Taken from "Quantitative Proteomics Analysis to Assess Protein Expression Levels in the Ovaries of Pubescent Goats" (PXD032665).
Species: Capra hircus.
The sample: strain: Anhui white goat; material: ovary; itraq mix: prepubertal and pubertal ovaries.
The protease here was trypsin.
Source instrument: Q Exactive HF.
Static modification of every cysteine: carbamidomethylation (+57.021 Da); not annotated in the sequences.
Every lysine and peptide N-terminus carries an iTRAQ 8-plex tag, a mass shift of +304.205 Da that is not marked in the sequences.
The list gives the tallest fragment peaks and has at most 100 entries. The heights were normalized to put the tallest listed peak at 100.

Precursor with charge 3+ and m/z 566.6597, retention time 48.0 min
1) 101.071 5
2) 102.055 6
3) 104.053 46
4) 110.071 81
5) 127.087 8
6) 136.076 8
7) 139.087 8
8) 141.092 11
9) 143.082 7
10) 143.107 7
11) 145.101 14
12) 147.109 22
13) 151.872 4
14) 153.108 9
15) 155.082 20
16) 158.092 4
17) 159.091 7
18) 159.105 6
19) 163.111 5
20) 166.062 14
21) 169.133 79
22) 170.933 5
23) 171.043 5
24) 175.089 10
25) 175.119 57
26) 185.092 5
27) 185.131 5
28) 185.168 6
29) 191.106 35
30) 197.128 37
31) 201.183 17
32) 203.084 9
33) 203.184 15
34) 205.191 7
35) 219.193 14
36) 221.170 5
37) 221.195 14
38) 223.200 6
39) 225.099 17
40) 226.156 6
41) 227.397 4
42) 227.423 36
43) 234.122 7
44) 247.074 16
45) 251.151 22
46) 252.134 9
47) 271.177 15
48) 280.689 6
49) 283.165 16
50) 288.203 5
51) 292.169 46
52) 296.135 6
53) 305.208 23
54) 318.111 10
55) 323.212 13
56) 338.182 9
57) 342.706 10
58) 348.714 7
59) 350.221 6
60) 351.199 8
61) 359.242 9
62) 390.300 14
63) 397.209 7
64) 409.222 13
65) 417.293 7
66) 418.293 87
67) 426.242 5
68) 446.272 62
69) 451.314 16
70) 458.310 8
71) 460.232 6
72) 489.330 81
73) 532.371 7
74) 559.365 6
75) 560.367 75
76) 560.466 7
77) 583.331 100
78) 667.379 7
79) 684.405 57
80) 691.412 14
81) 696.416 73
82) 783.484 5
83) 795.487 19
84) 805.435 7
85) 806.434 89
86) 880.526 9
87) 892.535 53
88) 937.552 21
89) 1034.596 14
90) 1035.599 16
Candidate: IAAMDPVIHSALR, probability 0.99
Chemical formula: C68[13C]7H128N21[15N]O20S
Theoretical neutral mass: 1696.9601 Da
Precursor mass error: -1.7 ppm
Matched intensity: 66%
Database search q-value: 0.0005
Residues the ladder does not order: none
Marked peaks: M immonium (104.053), H immonium (110.071), internal-AA (143.082), y(1)-NH3 (158.092), internal-PV-CO (169.133), internal-AM-CO (175.089), y(1) (175.119), internal-PV (197.128), internal-AM (203.084), internal-HS (225.099), internal-MD (247.074), internal-IH (251.151), y(2)-NH3 (271.177), y(5)-H2O++ (283.165), y(2) (288.203), y(5)++ (292.169), internal-HSA (296.135), internal-AMD (318.111), internal-IHS (338.182), y(6)++ (348.714), internal-VIH (350.221), y(3) (359.242), a(1) (390.300), internal-IHSA (409.222), b(1) (418.293), y(4) (446.272), b(2) (489.330), a(3) (532.371), b(3) (560.367), y(5) (583.331), b(4) (691.412), y(6) (696.416), y(7) (795.487), b(5) (806.434), y(8) (892.535)